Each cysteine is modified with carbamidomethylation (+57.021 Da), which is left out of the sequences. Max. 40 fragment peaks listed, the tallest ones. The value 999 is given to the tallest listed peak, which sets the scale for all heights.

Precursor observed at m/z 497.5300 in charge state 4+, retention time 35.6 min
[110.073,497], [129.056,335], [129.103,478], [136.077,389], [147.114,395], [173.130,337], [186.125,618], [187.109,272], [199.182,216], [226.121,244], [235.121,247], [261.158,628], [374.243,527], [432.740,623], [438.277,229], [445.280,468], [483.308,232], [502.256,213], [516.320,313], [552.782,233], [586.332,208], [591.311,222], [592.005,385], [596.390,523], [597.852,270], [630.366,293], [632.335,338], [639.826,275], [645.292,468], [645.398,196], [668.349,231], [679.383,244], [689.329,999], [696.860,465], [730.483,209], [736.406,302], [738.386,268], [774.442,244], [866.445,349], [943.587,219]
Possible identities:
#1 NVIRIIPHHNYNAAINK | 90%
Modifications: none
Formula: C89H143N29O23
Share of listed intensity explained: 51%
Backbone bonds with an ion: 12 of 16
Source protein: Coagulation factor IX (F9, P00740)
Location: 295-311
Precursor neutral mass: 1986.091 Da
Order taken from the database: N1-V2, I3-R4, P7-H8, H9-N10
Fragment annotation:
* 110.073 = Imm-H
* 129.103 = y(1)-H2O
* 136.077 = Imm-Y
* 147.114 = y(1)
* 186.125 = a(2)
* 235.121 = int PH
* 261.158 = y(2)
* 374.243 = y(3)
* 445.280 = y(4)
* 483.308 = b(4)
* 516.320 = y(5)
* 592.005 = y(15)+++
* 596.390 = b(5)
* 597.852 = b(10)++
* 630.366 = y(6)
* 639.826 = y(11)++
* 679.383 = b(11)++
* 736.406 = b(12)++
* 943.587 = b(8)

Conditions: The sample was obtained from Homo sapiens. Enzyme: trypsin. Fragmentation = HCD.